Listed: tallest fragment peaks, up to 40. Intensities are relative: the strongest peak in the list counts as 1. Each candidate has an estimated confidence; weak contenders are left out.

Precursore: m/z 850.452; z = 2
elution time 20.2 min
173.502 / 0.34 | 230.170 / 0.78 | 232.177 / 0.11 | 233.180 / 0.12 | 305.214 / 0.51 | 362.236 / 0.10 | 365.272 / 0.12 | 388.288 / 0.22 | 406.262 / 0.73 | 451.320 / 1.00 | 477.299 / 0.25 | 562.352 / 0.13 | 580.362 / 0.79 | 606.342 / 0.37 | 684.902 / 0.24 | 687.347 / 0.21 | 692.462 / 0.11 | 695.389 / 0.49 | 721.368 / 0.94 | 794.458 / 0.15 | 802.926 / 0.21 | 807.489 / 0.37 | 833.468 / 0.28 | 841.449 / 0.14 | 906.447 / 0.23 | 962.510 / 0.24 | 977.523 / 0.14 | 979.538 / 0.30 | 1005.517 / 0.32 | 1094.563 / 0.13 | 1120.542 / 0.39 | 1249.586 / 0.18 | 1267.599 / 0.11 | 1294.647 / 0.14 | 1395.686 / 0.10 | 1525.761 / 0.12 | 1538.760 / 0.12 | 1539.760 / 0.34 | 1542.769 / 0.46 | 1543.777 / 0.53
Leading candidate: (+304.21)-TAEDQGVDEK(+304.21)
Estimated confidence: 0.99
PTMs: a TMTpro tag on the N-terminus and a TMTpro tag on K10; Molecular formula: C59[13C]14H120N14[15N]4O27; Intensity explained: 62%; Cleavages seen: 8 of 9; Precursor neutral mass: 1698.889 Da; Residues the ladder does not order: Q5-G6
Explained peaks:
305.214: whole tag
406.262: b1
451.320: y1
477.299: b2
562.352: y2-H2O
580.362: y2
606.342: b3
695.389: y3
721.368: b4
794.458: y4
833.468: y5-H2O
841.449: precursor-H2O++
906.447: b6
962.510: y6-NH3
977.523: a7
979.538: y6
1005.517: b7
1094.563: y7
1120.542: b8
1249.586: b9
1294.647: y9

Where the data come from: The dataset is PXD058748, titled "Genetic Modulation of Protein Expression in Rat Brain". Derived from Rattus norvegicus. Sample conditions: material: whole brain. Protein cleavage by trypsin. Mass spectrometer Orbitrap Fusion, fragmentation HCD.